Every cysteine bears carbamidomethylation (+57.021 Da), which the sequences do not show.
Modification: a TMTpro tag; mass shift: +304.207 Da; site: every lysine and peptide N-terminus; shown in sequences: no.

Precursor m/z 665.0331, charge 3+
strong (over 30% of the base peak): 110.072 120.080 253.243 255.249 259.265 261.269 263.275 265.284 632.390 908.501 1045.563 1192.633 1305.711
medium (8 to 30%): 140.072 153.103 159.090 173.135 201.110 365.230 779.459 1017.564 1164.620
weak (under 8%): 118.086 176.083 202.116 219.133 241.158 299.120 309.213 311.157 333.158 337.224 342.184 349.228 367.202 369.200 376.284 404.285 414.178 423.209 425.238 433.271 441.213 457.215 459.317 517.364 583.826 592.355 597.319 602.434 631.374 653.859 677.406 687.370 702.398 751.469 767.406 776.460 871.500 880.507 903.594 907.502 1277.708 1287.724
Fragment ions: 118.086: y1 +V | 219.133: y2 +T | 404.285: b1 +V | 517.364: b2 +L | 632.390: b3 +D | 779.459: b4 +F | 908.501: b5 +E | 1045.563: b6 +H | 1192.633: b7 +F | 1305.711: b8 +L | 767.406: b10 2+ +PM | 376.284: a1 | 751.469: a4 | 880.507: a5 | 1017.564: a6 | 1277.708: a8 | 342.184: internal LPM | 414.178: internal FEH | 110.072: immonium H | 120.080: immonium F
Candidate sequences: {"VLDFEHFLPMLQTV": "very high, 99%"}
Mods: only the fixed ones | Molecular formula: C88[13C]7H146N18[15N]2O24S | Theoretical neutral mass: 1992.0715 Da | Mass error: +3.0 ppm | Share of listed intensity explained: 51% | Cleavages seen: 11 of 13 | Termini: one end was not made by the enzyme

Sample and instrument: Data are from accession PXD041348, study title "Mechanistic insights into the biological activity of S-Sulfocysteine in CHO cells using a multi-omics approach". Material from Cricetulus griseus was analysed. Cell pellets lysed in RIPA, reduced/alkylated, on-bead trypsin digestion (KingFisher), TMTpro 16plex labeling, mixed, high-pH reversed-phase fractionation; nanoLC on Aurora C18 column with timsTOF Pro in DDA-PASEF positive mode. Experimental condition: run type: fraction series; strain: CHO-K1 GS; material: cells; extract: tryptic peptides, high pH reversed-phase fraction; fraction: fraction 4. Digestion of the proteins employed trypsin. The experiment used timsTOF Pro as its mass spectrometer.